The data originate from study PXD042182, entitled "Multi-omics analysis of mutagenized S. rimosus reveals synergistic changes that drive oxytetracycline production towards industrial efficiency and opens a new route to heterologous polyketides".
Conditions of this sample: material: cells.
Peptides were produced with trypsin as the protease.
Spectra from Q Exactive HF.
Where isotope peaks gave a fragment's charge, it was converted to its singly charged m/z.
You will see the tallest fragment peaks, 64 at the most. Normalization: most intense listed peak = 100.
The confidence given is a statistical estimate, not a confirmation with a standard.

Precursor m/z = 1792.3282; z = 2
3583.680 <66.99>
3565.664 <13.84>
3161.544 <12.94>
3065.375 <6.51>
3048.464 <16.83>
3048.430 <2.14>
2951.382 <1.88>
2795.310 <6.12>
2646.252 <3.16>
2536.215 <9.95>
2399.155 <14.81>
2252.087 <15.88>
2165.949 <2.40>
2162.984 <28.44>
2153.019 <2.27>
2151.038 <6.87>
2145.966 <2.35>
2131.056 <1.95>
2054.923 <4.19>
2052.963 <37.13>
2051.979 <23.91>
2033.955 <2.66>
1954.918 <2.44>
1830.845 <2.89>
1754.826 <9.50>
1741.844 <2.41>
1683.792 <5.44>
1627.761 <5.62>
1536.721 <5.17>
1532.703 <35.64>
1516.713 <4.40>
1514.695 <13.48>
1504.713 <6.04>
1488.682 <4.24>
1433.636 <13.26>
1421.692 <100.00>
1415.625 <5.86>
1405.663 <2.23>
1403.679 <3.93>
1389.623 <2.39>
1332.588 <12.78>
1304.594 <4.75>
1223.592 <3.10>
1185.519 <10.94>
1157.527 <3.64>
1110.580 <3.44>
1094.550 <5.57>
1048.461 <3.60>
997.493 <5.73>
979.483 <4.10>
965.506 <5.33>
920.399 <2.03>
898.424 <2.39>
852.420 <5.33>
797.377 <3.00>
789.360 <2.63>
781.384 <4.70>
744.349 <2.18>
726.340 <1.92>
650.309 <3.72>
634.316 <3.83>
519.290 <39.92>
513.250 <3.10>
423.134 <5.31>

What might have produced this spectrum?
FC(cam)DLPGVMQHFTVPAEAFDPTEELAFDGSSIR 99%

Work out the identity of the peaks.
519.29	y(5)
634.32	y(6)
781.38	y(7)
852.42	y(8)
965.51	y(9)
1094.55	y(10)
1223.59	y(11)
1421.69	y(13)
1536.72	y(14)
1683.79	y(15)
1754.83	y(16)
1954.92	y(18)
2151.04	y(20)
2252.09	y(21)
2399.16	y(22)
2536.22	y(23)
2795.31	y(25)
2951.38	y(27)
3048.43	y(28)
3161.54	y(29)
423.13	b(3)
789.36	b(7)
920.40	b(8)
1048.46	b(9)
1185.52	b(10)
1332.59	b(11)
1433.64	b(12)
1532.70	b(13)
2162.98	b(19)
3065.38	b(27)
1403.68	y(13)-H2O
2033.96	y(19)-H2O
2646.25	y(24)-H2O
1415.63	b(12)-H2O
1514.70	b(13)-H2O
1157.53	a(10)
1304.59	a(11)
1504.71	a(13)
513.25	internal PGVMQ
650.31	internal PGVMQH